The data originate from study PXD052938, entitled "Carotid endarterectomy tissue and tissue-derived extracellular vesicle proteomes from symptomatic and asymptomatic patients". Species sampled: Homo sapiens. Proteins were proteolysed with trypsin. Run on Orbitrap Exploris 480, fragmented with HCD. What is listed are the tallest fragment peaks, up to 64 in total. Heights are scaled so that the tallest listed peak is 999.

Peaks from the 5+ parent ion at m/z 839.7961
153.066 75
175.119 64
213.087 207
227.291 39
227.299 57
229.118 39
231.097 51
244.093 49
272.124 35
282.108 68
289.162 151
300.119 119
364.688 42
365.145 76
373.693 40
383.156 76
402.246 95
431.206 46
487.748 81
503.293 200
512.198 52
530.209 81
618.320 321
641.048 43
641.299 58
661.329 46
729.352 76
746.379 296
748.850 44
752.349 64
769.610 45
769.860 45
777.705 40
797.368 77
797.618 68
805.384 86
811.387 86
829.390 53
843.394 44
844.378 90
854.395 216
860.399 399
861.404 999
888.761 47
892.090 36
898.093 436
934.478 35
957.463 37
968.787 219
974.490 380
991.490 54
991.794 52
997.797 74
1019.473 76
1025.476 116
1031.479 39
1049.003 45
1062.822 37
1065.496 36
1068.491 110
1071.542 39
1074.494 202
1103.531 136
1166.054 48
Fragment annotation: y1 175.12, y2 289.16, y3 402.25, y4 503.29, y5 618.32, y6 746.38, y6++ 373.69, y7 861.40, y7++ 431.21, y8 974.49, y8++ 487.75, y9 1103.53, y13++ 752.35, b10 1071.54, b17++ 991.49, b17+++ 661.33, b18++ 1049.00, b20++ 1166.05, b20+++ 777.71, b21+++ 811.39, b22+++ 860.40, b23+++ 898.09, b25+++ 968.79, b26+++ 997.80, b27+++ 1031.48, b28+++ 1074.49, y6-NH3 729.35, y6-H2O++ 364.69, y7-H2O 843.39, y7-NH3 844.38, y8-NH3 957.46, int PD 213.09, int DI 229.12, int TE 231.10, int DQ 244.09, int PDS-H2O 282.11, int PDS 300.12, int PDSTE 530.21
Best candidate: EQGLRDIASTPHELYRN[Deamidated]DYATM[Oxidation]LPDSTEIDQDTINR
P(correct): 0.80
Other possibilities: EQ[Deamidated]GLRDIASTPHELYRNDYATM[Oxidation]LPDSTEIDQDTINR, probability 0.10
The site of the modification is ambiguous.
From protein: Collagen alpha-2(VI) chain (COL6A2, P12110)
Position in protein: 198-233
Taxon: Homo sapiens